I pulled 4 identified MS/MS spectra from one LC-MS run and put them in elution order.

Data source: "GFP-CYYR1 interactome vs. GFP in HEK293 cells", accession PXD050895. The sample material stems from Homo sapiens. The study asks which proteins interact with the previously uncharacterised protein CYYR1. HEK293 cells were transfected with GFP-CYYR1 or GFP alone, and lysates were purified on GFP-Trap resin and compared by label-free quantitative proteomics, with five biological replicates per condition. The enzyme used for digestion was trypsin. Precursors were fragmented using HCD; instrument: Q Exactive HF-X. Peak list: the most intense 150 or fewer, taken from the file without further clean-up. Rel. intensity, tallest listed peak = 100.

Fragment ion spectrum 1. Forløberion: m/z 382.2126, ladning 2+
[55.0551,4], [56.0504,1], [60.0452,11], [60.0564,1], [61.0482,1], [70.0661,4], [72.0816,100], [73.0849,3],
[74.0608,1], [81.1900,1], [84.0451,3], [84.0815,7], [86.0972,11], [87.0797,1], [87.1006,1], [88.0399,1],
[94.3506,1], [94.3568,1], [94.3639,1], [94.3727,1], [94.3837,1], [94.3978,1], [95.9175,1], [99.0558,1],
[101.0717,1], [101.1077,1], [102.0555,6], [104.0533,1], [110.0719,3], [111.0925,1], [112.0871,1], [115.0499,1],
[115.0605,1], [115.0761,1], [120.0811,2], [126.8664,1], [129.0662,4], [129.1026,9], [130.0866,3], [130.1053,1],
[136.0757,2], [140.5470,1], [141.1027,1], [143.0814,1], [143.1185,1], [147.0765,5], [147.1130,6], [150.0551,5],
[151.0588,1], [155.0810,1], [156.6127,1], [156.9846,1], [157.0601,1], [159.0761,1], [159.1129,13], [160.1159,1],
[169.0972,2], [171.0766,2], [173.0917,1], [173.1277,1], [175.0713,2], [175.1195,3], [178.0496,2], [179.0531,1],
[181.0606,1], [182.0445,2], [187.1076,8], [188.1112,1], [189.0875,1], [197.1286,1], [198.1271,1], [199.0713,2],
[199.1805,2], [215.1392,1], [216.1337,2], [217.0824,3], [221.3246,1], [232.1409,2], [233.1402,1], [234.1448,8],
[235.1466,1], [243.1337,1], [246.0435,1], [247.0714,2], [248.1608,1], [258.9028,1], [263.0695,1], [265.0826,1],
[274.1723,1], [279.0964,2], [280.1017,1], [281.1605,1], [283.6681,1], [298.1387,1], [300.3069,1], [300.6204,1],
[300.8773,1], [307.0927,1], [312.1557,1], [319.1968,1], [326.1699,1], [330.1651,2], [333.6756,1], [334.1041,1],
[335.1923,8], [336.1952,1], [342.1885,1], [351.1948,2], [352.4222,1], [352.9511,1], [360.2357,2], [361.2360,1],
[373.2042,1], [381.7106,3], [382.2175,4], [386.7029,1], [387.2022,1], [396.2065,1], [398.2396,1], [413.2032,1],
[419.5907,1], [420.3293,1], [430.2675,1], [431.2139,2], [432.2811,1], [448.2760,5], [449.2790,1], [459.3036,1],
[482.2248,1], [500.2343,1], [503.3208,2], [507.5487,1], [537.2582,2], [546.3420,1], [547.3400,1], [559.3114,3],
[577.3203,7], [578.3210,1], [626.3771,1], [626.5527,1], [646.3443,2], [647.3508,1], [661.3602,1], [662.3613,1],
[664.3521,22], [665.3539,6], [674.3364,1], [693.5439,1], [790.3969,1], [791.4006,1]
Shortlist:
1. VSELTSK | 0.99
Calculated monoisotopic mass: 762.4123 Da
Precursor error: -2.2 ppm
Explained peaks: [(72.08, "immonium V"), (664.35, "y6"), (159.11, "a2"), (60.05, "immonium S"), (86.10, "immonium L/I"), (129.10, "y1-18"), (187.11, "b2"), (234.14, "y2"), (335.19, "y3"), (577.32, "y5"), (84.08, "immonium K-17"), (665.35, "y6 13C"), (102.06, "immonium E"), (147.11, "y1"), (448.28, "y4"), (84.05, "immonium E-18"), (73.08, "immonium V 13C"), (217.08, "int(SE)"), (130.09, "y1-17"), (559.31, "y5-18"), (646.34, "y6-18"), (169.10, "b2-18"), (330.17, "int(SEL)"), (216.13, "y2-18"), (199.07, "int(SE-18)"), (431.21, "int(SELT)"), (171.08, "int(TS-18)"), (74.06, "immonium T"), (578.32, "y5 13C"), (298.14, "b3-18"), (215.14, "int(LT)"), (189.09, "int(TS)"), (197.13, "int(LT-18)"), (243.13, "int(EL)"), (235.15, "y2 13C"), (449.28, "y4 13C"), (101.11, "immonium K"), (87.10, "immonium L/I 13C"), (130.11, "y1-18 13C"), (647.35, "y6-18 13C"), (373.20, "prec-18(2+)"), (430.27, "y4-18"), (160.12, "a2 13C"), (188.11, "b2 13C"), (336.20, "y3 13C"), (312.16, "int(SEL-18)"), (61.05, "immonium S 13C")]

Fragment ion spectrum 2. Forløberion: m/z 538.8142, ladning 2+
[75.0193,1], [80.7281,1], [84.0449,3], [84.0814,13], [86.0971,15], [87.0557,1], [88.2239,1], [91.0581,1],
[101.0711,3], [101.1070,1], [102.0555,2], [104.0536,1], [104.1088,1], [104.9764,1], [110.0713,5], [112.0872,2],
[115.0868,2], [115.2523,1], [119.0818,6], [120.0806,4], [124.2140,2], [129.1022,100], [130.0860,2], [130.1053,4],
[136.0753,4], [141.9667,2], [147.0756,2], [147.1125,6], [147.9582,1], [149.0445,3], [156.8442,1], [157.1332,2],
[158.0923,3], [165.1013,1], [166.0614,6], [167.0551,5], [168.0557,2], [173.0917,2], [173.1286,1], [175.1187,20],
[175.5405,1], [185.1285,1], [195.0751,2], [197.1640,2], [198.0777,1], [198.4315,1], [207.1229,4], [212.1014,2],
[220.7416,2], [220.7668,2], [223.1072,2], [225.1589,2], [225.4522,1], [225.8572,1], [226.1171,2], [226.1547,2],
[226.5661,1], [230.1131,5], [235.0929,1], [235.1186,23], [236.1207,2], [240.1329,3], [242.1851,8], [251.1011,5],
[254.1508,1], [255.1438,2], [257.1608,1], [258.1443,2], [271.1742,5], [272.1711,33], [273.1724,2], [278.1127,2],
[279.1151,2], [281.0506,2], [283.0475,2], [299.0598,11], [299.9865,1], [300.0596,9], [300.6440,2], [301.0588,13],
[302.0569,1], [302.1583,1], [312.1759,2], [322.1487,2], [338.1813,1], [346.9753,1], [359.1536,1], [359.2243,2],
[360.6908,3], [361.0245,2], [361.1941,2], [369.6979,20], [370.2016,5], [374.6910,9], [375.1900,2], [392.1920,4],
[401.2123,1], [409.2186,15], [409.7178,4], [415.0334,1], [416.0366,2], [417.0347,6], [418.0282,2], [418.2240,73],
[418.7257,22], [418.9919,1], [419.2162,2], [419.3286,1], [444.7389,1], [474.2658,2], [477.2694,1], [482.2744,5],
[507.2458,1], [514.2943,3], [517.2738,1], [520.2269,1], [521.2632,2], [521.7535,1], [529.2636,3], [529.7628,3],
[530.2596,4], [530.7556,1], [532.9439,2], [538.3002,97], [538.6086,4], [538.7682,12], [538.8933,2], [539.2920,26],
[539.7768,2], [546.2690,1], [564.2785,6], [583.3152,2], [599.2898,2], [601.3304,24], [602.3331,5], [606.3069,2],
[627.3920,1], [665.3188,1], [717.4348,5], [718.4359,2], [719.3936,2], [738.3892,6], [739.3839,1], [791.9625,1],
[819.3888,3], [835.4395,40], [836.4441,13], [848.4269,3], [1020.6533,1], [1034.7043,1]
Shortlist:
1. LKPHSLEPR | 0.99
Calculated monoisotopic mass: 1075.6138 Da
Precursor error: +0.0 ppm
Explained peaks: [(418.22, "y7(2+)"), (835.44, "y7"), (272.17, "y2"), (601.33, "y5"), (235.12, "int(PH)"), (418.73, "y7(2+) 13C"), (175.12, "y1"), (369.70, "y6(2+)"), (409.22, "y7-18(2+)"), (86.10, "immonium L/I"), (836.44, "y7 13C"), (84.08, "immonium K-17"), (242.19, "b2"), (564.28, "int(PHSLE)"), (738.39, "y6"), (482.27, "y8(2+)"), (110.07, "immonium H"), (602.33, "y5 13C"), (370.20, "y6(2+) 13C"), (409.72, "y7-18(2+) 13C"), (207.12, "int(PH-28)"), (84.04, "immonium E-18"), (158.09, "y1-17"), (514.29, "y4"), (360.69, "y6-18(2+)"), (226.15, "int(KP)"), (225.16, "b2-17"), (102.06, "immonium E"), (236.12, "int(PH) 13C"), (112.09, "immonium R-17"), (583.32, "y5-18"), (322.15, "int(PHS)"), (273.17, "y2 13C"), (255.14, "y2-17"), (361.19, "y6-18(2+) 13C"), (338.18, "int(HSL)"), (401.21, "y3"), (101.11, "immonium K")]
Another precursor seems to contribute: TQELETTQK, charge 2, m/z 539.28; its peaks: y1 147.11, b2 230.11, b3 359.15, y4 477.27, y5 606.31, y6 719.39

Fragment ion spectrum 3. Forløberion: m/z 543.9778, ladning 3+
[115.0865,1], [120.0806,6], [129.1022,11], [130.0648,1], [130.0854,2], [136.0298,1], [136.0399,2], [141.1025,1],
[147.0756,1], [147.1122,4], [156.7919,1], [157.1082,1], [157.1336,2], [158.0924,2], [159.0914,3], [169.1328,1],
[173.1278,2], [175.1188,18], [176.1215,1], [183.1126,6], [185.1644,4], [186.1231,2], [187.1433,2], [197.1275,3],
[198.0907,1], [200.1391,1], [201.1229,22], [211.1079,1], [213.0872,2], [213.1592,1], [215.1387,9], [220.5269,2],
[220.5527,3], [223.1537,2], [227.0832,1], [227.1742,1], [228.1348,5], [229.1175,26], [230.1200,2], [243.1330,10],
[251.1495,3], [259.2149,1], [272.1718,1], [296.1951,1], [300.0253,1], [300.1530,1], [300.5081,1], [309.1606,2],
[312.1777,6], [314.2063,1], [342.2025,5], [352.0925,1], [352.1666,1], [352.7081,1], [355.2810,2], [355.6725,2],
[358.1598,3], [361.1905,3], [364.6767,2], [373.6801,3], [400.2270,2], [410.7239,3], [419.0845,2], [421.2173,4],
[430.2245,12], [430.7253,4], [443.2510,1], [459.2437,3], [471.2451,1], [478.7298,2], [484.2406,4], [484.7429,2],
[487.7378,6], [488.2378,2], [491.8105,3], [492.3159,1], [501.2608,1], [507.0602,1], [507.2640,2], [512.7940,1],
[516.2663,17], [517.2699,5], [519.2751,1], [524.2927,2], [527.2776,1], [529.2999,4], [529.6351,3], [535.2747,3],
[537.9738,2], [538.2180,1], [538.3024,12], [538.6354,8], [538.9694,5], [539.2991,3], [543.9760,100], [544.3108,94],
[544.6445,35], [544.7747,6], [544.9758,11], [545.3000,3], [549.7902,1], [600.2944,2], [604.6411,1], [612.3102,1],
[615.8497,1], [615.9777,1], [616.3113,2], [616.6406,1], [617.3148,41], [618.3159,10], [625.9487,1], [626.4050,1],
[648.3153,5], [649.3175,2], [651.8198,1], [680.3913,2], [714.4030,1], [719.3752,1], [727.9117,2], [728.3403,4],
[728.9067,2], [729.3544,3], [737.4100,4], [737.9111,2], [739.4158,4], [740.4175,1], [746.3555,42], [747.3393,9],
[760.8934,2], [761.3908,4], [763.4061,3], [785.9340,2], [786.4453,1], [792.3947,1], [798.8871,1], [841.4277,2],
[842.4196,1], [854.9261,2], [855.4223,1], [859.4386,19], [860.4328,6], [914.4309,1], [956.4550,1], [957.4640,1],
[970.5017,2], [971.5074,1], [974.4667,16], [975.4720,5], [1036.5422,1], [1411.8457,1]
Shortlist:
1. RNTFELITVRPQR | 0.90
Calculated monoisotopic mass: 1628.9111 Da
Precursor error: +0.3 ppm
Explained peaks: [(543.98, "prec(3+)"), (544.31, "prec(3+) 13C"), (544.64, "prec(3+) 13C2"), (175.12, "y1"), (538.30, "prec-17(3+)"), (544.98, "prec(3+) 13C3"), (538.64, "prec-17(3+) 13C"), (120.08, "immonium F"), (538.97, "prec-17(3+) 13C2"), (648.32, "b5"), (739.42, "y6-17"), (761.39, "b6"), (737.41, "y12(2+)"), (491.81, "y8(2+)"), (539.30, "prec-17(3+) 13C3"), (737.91, "y12(2+) 13C"), (728.91, "y12-17(2+)"), (400.23, "y3"), (537.97, "prec-18(3+)"), (649.32, "b5 13C"), (158.09, "y1-17"), (680.39, "y11(2+)"), (740.42, "y6-17 13C"), (501.26, "b4-18"), (492.32, "y8(2+) 13C"), (157.11, "y1-18"), (176.12, "y1 13C"), (615.85, "b10(2+)")]
Another precursor seems to contribute: LDIETGFHR, charge 2, m/z 544.28; its peaks: b2 229.12, y2 312.18, b3 342.20, y3 459.24, b4 471.25, y4 516.27, y5 617.31, y6 746.36, y7 859.44, y8 974.47

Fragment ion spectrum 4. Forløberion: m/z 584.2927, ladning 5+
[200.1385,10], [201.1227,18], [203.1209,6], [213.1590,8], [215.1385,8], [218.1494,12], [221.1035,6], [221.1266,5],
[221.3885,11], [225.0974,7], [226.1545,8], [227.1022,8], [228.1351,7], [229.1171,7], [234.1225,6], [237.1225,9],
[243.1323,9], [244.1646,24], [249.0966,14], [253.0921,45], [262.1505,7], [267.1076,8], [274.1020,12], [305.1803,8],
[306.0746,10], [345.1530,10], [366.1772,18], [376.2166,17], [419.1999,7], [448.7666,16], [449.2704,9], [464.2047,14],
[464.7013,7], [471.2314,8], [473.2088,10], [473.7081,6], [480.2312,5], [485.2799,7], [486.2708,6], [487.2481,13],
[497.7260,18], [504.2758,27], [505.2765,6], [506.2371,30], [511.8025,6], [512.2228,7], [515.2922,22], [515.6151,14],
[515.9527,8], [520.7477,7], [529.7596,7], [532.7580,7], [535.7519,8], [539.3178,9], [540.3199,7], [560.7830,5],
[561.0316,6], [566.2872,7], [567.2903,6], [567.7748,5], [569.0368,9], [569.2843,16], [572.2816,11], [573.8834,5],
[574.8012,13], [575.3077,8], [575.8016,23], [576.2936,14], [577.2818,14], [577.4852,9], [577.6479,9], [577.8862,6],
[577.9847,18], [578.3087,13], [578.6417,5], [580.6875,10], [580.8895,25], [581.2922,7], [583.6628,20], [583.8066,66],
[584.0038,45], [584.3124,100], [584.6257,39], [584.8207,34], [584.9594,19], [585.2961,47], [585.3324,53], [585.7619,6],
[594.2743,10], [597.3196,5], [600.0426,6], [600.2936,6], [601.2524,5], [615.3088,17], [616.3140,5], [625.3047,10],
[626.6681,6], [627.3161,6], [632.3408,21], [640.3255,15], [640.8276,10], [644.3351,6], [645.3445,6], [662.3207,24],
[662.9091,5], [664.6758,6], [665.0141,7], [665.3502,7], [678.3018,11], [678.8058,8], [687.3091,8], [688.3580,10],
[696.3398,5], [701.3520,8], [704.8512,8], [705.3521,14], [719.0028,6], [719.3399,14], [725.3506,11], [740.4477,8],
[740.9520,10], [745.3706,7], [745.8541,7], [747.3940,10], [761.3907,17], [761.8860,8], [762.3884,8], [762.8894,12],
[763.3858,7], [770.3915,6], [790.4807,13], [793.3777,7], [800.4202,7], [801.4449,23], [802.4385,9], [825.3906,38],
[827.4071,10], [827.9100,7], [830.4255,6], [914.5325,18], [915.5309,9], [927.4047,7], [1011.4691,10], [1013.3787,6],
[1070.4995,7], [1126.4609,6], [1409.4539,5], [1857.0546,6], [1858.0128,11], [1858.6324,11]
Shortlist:
1. EHQAHVENLEADIKRSEGELQQASAK | 0.90
Calculated monoisotopic mass: 2916.4326 Da
Precursor error: -1.9 ppm
Explained peaks: [(504.28, "y5"), (580.89, "prec-17(5+)"), (632.34, "y6"), (366.18, "int(HVE)"), (201.12, "y2-17"), (615.31, "y6-17"), (376.22, "y4"), (515.62, "y14(3+)"), (464.20, "b8-18(2+)"), (249.10, "b2-18"), (487.25, "y5-17"), (218.15, "y2"), (274.10, "int(SEG)"), (678.30, "b12-18(2+)"), (473.21, "b8(2+)"), (200.14, "y2-18"), (580.69, "prec-18(5+)"), (594.27, "b10(2+)"), (577.65, "y16(3+)"), (267.11, "b2"), (305.18, "y3"), (687.31, "b12(2+)"), (678.81, "b12-18(2+) 13C"), (515.95, "y14(3+) 13C"), (927.40, "b8-18"), (520.75, "b9-18(2+)"), (529.76, "b9(2+)"), (505.28, "y5 13C"), (830.43, "y15(2+)"), (473.71, "b8(2+) 13C"), (486.27, "y5-18"), (616.31, "y6-17 13C")]
Another precursor seems to contribute: SAWYM(+15.99)GPVSR, charge 2, m/z 585.27; its peaks: y2 262.15, b3 345.15, y5 515.29, y7 825.39, y8 1011.47